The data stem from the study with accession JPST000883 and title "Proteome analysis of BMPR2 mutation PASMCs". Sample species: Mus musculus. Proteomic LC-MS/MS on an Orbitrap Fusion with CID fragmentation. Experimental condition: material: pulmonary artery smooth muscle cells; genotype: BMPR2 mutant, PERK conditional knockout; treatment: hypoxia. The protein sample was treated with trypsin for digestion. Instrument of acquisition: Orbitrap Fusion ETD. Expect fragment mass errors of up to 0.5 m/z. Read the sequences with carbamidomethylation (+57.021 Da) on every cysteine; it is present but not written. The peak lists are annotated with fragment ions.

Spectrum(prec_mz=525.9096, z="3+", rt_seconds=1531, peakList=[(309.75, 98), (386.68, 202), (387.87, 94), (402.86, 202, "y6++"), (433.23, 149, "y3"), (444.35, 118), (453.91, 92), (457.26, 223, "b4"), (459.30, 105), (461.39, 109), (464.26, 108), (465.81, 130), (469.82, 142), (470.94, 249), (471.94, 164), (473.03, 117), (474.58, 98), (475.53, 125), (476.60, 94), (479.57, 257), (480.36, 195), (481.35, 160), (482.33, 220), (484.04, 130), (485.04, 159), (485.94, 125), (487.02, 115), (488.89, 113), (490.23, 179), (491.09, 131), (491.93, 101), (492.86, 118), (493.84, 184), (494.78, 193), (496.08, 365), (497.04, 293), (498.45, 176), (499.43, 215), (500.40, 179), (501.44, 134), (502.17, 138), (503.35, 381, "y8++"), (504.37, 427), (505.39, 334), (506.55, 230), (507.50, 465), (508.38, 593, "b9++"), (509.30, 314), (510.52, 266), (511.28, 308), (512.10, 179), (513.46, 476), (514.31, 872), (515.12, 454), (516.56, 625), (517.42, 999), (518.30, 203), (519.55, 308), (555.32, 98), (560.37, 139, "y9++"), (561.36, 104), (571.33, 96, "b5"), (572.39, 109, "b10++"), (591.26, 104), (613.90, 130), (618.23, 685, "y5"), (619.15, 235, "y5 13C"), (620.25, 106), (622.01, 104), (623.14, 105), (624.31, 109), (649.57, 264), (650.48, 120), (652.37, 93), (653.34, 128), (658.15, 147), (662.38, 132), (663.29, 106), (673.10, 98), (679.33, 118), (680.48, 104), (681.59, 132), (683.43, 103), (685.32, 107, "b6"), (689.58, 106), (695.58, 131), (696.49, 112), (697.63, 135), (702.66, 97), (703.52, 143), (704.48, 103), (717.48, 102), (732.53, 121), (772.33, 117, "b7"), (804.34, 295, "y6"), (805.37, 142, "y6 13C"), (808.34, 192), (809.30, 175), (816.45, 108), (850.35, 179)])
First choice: NTQINNSWGQEER (confidence 0.90)
Modified residues: none
Calculated monoisotopic mass: 1574.7073 Da
Matched intensity: 17%
Backbone bonds with an ion: 7 of 12
Protein: Galectin-9 (Lgals9, O08573)
Protein positions: 278-290
Taxon: Mus musculus
Order taken from the database: N1-I4, E11-R13